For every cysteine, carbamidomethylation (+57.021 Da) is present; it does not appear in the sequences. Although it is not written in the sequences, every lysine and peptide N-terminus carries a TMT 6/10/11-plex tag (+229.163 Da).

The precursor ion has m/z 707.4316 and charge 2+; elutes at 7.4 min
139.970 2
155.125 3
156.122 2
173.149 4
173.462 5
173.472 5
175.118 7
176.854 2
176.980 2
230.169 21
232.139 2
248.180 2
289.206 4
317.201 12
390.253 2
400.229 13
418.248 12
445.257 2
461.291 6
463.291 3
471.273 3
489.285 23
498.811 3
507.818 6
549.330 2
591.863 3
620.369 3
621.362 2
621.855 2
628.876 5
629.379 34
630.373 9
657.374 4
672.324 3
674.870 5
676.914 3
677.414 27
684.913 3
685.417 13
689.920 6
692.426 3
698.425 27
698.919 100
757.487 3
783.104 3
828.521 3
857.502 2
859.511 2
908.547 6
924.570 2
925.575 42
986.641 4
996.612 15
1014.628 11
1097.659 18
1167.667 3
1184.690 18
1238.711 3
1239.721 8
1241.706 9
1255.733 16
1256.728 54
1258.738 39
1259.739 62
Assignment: STAPAKPAGR (firm, 99%)
Chemical formula: C56[13C]8H110N16[15N]2O17
Calculated monoisotopic mass: 1412.8505 Da
Mass error: -1.3 ppm
Share of listed intensity explained: 54%
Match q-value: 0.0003
Protein match: RNA polymerase II degradation factor 1 (CTHT_0035110, G0S6P4)
Ion assignments: 175.118 -> y1 | 230.169 -> cleaved tag | 232.139 -> y2 | 289.206 -> a1 | 317.201 -> b1 | 390.253 -> a2 | 400.229 -> y4 | 418.248 -> b2 | 461.291 -> a3 | 463.291 -> y7++ | 471.273 -> b3-H2O | 489.285 -> b3 | 498.811 -> y8++ | 507.818 -> b6++ | 549.330 -> y9++ | 591.863 -> b8++ | 620.369 -> b9++ | 629.379 -> a5 | 657.374 -> b5 | 698.425 -> precursor-H2O++ | 698.919 -> precursor-NH3++ | 757.487 -> y5 | 828.521 -> y6 | 908.547 -> y7-NH3 | 925.575 -> y7 | 986.641 -> a6 | 996.612 -> y8 | 1014.628 -> b6 | 1097.659 -> y9

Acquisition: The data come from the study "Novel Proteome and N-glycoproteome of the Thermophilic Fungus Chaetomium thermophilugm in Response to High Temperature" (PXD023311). This one is from Thermochaetoides thermophila. Conditions of this sample: strain: CGMCC 3.17990; material: mycelium; medium: CCM medium; time: 3 days growth; temperature: 30, 50 and 55 °C mixed in one TMT set; fraction: 7. Digestion enzyme: trypsin. Note that the data were acquired on Q Exactive Plus with HCD fragmentation.